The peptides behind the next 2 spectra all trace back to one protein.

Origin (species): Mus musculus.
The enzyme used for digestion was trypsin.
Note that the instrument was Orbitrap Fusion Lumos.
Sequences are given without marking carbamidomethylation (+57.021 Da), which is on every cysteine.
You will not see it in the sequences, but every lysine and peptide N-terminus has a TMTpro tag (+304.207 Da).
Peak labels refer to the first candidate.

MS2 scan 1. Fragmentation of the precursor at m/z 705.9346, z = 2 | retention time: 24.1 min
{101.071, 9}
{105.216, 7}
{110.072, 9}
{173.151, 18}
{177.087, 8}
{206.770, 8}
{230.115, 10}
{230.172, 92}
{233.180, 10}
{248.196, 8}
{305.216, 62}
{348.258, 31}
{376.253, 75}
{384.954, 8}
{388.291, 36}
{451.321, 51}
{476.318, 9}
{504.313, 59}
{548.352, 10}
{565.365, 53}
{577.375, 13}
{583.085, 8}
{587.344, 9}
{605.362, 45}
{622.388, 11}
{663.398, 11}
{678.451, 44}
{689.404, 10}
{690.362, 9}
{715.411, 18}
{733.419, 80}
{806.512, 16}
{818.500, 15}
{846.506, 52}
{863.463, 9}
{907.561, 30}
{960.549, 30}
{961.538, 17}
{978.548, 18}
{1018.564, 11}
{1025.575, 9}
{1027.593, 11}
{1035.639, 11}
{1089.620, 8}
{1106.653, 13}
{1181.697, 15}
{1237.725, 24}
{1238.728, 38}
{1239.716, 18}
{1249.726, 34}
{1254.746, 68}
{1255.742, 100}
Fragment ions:
y1+ 451.321
y2+ 565.365
y3+ 678.451
y4+ 806.512
y5+ 907.561
b1+ 376.253
b2+ 504.313
b3+ 605.362
b4+ 733.419
b5+ 846.506
b6+ 960.549
b3-H2O+ 587.344
b4-H2O+ 715.411
a1+ 348.258
a2+ 476.318
a3+ 577.375
int QT 230.115
Q immonium 101.071
tag ion 305.216
ID: AQTQLNK
Confidence: 99%

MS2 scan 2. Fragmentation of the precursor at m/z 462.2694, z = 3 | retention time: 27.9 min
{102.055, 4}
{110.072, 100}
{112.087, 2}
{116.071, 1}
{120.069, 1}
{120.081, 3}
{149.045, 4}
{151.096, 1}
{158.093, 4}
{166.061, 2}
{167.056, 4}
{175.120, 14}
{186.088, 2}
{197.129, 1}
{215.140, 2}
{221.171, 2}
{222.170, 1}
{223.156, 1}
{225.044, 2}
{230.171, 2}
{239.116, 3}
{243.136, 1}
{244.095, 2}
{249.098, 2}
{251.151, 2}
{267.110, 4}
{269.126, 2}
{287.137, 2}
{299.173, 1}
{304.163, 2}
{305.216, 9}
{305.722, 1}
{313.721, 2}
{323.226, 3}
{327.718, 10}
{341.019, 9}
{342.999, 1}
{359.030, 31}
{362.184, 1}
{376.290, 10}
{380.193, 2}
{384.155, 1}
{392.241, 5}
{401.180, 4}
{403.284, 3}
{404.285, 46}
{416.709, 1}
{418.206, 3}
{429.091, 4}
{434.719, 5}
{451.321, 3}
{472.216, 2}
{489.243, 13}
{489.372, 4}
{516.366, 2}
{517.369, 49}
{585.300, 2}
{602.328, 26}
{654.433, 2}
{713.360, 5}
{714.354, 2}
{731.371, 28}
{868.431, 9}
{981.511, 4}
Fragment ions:
y1+ 175.120
y2+ 304.163
y3+ 418.206
y4+ 489.243
y5+ 602.328
y6+ 731.371
y7+ 868.431
y7++ 434.719
y8+ 981.511
b1+ 404.285
b2+ 517.369
b3+ 654.433
b3++ 327.718
b4++ 392.241
y1-NH3+ 158.093
y2-NH3+ 287.137
y3-NH3+ 401.180
y4-NH3+ 472.216
y5-NH3+ 585.300
y6-H2O+ 713.360
a1+ 376.290
a2+ 489.372
int AN 186.088
int EL-CO 215.140
int IH-CO 223.156
int HE-CO 239.116
int EL 243.136
int NE 244.095
int HE-H2O 249.098
int IH 251.151
int HE 267.110
int LAN 299.173
int IHE-H2O 362.184
int IHE 380.193
E immonium 102.055
H immonium 110.072
R-NH3 immonium 112.087
tag ion 305.216
ID: VIHELANER
Confidence: 99%

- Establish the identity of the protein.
  DNA topoisomerase 2-beta (Top2b, Q64511).